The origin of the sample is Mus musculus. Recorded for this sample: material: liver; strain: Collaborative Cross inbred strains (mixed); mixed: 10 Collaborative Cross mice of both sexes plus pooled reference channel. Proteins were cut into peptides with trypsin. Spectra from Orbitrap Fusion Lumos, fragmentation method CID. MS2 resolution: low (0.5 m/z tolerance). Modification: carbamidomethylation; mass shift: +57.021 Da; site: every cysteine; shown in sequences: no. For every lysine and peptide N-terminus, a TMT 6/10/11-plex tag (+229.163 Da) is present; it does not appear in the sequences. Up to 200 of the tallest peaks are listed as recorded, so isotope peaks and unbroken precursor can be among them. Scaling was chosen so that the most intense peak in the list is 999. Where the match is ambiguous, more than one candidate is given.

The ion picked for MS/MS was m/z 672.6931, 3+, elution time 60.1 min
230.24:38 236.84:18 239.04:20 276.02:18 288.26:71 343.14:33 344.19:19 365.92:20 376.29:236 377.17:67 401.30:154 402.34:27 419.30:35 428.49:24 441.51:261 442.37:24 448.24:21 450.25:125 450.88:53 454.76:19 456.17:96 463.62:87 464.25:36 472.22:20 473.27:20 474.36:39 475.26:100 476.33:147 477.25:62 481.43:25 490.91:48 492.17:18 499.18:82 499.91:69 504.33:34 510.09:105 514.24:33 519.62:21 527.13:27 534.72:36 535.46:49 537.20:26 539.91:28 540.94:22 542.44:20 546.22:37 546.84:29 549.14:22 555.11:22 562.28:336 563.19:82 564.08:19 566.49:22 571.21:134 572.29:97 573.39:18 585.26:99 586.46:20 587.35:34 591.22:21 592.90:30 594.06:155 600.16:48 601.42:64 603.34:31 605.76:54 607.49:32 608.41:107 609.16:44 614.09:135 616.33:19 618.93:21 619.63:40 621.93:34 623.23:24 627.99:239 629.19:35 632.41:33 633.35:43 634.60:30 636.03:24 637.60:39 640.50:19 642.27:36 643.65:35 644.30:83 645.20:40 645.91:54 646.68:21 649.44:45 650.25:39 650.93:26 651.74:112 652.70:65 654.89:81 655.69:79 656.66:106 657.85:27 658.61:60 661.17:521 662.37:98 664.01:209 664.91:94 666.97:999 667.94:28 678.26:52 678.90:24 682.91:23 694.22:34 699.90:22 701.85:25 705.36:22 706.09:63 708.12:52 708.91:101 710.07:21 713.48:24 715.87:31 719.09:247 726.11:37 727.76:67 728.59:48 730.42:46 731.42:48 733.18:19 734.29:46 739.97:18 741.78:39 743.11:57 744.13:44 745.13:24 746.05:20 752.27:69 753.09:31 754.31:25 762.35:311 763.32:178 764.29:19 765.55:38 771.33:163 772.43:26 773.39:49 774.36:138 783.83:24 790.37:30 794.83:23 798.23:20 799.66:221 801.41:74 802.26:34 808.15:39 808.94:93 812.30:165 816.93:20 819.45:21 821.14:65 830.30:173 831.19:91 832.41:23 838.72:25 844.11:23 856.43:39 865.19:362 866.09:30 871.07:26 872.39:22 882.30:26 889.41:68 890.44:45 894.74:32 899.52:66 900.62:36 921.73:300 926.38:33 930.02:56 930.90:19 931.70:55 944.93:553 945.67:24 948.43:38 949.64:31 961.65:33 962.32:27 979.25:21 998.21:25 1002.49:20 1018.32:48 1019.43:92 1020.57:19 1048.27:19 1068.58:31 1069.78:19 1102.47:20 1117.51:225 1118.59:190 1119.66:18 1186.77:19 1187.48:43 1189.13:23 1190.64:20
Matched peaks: y2 at 288.26, y3 at 401.30, y3 isotope at 402.34, b9^2 at 499.18, b11^2 at 608.41, b12^2 at 644.30, prec-18^3 at 666.97, y6 at 730.42, b15-18^2 at 799.66, b16^2 at 865.19, b17^2 at 921.73, b8 at 926.38, y9 at 1019.43, y9 isotope at 1020.57, b10 at 1068.58, b10 isotope at 1069.78
Likeliest peptide: GPSPETGAAAM[Oxidation]AESIIIR (99%)
PTMs: oxidation on M11; Molecular formula: C83[13C]4H147N22[15N]O29S; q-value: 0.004; From protein: Nuclear protein localization protein 4 homolog (Nploc4, A0A991EQV5); Residues: 34-51